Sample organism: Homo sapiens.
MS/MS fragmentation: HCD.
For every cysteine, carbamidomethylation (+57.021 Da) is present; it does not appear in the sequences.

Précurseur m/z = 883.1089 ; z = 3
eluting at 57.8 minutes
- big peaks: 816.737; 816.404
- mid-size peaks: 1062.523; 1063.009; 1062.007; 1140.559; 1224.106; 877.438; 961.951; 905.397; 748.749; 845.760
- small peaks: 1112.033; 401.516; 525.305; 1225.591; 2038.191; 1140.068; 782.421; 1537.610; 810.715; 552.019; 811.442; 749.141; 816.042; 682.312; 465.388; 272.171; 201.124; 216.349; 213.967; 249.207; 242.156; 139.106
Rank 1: LSPAGVTVLGAFGDSPTPTPDHEEPR, tentative
Peak labels:
mz,ion
816.737,y24^3 M+1
816.404,y24^3
1062.007,y20^2
1224.106,y24^2
877.438,precursor-17^3
961.951,y18^2
905.397,y17^2
525.305,b6
1140.068,y22^2
272.171,y2
201.124,b2